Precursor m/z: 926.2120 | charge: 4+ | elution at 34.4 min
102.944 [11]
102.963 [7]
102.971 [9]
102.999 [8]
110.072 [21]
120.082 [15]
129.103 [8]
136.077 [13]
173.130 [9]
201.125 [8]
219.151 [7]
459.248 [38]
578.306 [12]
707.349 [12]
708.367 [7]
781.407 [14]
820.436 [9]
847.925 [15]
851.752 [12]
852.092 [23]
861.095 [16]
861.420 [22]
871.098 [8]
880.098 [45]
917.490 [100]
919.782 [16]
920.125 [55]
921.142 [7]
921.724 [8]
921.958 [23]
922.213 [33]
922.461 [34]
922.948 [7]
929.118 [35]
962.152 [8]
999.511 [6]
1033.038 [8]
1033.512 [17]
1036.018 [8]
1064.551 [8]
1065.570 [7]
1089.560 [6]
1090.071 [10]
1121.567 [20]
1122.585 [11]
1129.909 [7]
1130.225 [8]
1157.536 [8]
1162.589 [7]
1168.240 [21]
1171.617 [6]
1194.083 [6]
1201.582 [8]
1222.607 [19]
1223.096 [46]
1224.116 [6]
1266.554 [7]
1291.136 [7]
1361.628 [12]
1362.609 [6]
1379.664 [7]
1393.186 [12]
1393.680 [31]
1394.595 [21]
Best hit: VTDSLSRQEETDYLYLRGPYGHGFPLEQFAGR, probability 90%
Modified residues: none; Mass error: +7.5 ppm; Share of listed intensity explained: 57%; Backbone bonds with an ion: 13 of 31; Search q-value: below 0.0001; From protein: Cytochrome-c3 hydrogenase, gamma subunit (DEACI_4026, A0A8S0VYM7); Order not shown by the fragments: D3-D12, Y15-Y20, Q28-R32
Peaks accounted for:
102.944 [11] ?
102.963 [7] ?
102.971 [9] ?
102.999 [8] ?
110.072 [21] immonium H
120.082 [15] immonium F
129.103 [8] ?
136.077 [13] immonium Y
173.130 [9] a2
201.125 [8] b2
219.151 [7] ?
459.248 [38] y8^2
578.306 [12] y5
707.349 [12] y6
708.367 [7] ?
781.407 [14] ?
820.436 [9] y7
847.925 [15] ?
851.752 [12] ?
852.092 [23] ?
861.095 [16] b22^3
861.420 [22] ?
871.098 [8] ?
880.098 [45] b23^3
917.490 [100] y8
919.782 [16] ?
920.125 [55] ?
921.142 [7] ?
921.724 [8] p-H2O^4
921.958 [23] p-NH3^4
922.213 [33] p-NH3^4 M+1
922.461 [34] p-NH3^4 M+2
922.948 [7] ?
929.118 [35] b24^3
962.152 [8] ?
999.511 [6] ?
1033.038 [8] y18^2
1033.512 [17] ?
1036.018 [8] ?
1064.551 [8] y9
1065.570 [7] ?
1089.560 [6] y19^2
1090.071 [10] y19^2 M+1
1121.567 [20] y10
1122.585 [11] ?
1129.909 [7] ?
1130.225 [8] ?
1157.536 [8] ?
1162.589 [7] y20-NH3^2
1168.240 [21] ?
1171.617 [6] ?
1194.083 [6] b20^2
1201.582 [8] y31^3
1222.607 [19] b21^2
1223.096 [46] ?
1224.116 [6] ?
1266.554 [7] ?
1291.136 [7] b22^2
1361.628 [12] b12
1362.609 [6] ?
1379.664 [7] ?
1393.186 [12] b24^2
1393.680 [31] b24^2 M+1
1394.595 [21] ?

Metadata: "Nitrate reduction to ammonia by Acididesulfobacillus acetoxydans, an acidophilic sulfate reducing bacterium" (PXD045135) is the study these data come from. Source organism: Acididesulfobacillus acetoxydans. Experimental condition: strain: DSM 29876; material: cells; medium: anoxic basal medium with glycerol and yeast extract; time: mid-exponential phase; treatment: nitrate as electron acceptor (20 mM nitrate). Enzymatic digestion was performed using trypsin. Instrument used: Orbitrap Exploris 480. Fragmentation used: HCD.